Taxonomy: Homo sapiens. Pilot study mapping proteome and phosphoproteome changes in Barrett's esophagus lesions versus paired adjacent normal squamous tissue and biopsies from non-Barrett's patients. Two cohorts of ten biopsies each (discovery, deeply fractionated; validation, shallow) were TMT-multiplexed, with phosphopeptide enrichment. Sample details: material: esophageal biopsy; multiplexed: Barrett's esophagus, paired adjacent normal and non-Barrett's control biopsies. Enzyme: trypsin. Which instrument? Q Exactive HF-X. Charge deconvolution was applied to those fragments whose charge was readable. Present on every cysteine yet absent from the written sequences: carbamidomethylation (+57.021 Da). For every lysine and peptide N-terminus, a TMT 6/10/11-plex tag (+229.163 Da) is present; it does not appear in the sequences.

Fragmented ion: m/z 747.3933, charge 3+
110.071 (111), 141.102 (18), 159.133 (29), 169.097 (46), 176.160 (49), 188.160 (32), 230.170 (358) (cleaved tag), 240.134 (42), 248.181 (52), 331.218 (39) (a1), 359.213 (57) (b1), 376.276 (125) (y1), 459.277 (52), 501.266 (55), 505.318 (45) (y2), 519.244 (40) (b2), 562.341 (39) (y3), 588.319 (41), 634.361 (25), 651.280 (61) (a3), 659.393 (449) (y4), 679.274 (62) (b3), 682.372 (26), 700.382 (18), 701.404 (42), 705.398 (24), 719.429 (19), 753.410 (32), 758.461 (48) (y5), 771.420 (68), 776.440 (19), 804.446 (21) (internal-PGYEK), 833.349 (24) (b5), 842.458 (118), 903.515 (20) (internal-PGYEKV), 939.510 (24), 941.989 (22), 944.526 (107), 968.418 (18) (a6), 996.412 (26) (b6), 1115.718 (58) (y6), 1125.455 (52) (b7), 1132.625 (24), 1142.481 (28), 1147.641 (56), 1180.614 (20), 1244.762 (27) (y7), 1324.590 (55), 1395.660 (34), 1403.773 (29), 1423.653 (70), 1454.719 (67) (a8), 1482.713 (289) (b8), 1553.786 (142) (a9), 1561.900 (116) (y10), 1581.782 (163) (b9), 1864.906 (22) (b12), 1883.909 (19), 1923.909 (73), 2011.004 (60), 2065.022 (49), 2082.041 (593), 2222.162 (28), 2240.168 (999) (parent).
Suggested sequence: ECCPGYEKVPGEK
Reliability: confident
Alternative assignments: none close
Error: -0.2 ppm
Share of listed intensity explained: 60%
Backbone bonds with an ion: 11 of 12
Source protein: Transforming growth factor-beta-induced protein ig-h3 (TGFBI, Q15582)
Position in protein: 83-95
Organism: Homo sapiens
Neutral mass: 2239.158 Da
Termini: one end was not made by the enzyme
Residues the ladder does not order: P4-G5